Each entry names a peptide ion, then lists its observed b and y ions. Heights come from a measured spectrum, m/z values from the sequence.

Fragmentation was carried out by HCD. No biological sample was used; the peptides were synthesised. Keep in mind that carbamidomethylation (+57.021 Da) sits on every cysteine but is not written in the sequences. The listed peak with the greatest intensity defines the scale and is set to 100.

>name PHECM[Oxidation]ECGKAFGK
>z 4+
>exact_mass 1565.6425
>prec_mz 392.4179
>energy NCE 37
# peak_mz;rel_int;label
147.113;22;y1
204.134;56;y2
235.119;100;b2
262.600;3;b4²⁺
304.182;2;y6²⁺
351.203;33;y3
364.162;17;b3
384.197;9;y7²⁺
422.240;33;y4
524.192;15;b4
550.335;5;y5
607.356;14;y6
767.387;6;y7

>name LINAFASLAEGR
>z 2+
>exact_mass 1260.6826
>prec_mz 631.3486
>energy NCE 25
# peak_mz;rel_int;label
175.119;2;y1
227.175;45;b2
232.140;10;y2
341.218;36;b3
361.183;9;y3
412.255;31;b4
425.725;2;y8²⁺
432.220;23;y4
461.243;1;y9²⁺
518.265;10;y10²⁺
545.304;14;y5
559.324;10;b5
574.807;5;y11²⁺
630.361;7;b6
632.336;53;y6
703.373;89;y7
717.393;3;b7
830.477;1;b8
850.442;80;y8
901.514;1;b9
921.479;31;y9
1035.522;100;y10
1148.606;3;y11

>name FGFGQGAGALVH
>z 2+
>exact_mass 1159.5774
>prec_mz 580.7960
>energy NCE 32
# peak_mz;rel_int;label
156.077;100;y1
205.097;16;b2
255.145;31;y2
352.166;5;b3
368.229;10;y3
409.187;3;b4
439.266;9;y4
496.288;11;y5
567.325;6;y6
624.346;28;y7
752.405;2;y8
809.426;18;y9
956.495;3;y10
1013.516;4;y11

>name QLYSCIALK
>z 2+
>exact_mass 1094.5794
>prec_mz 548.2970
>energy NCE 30
# peak_mz;rel_int;label
147.113;30;y1
242.150;16;b2
260.197;23;y2
331.234;30;y3
346.194;2;y6²⁺
405.213;5;b3
427.726;19;y7²⁺
444.318;13;y4
492.245;2;b4
604.349;34;y5
691.381;96;y6
854.444;100;y7
949.481;1;b8
967.528;9;y8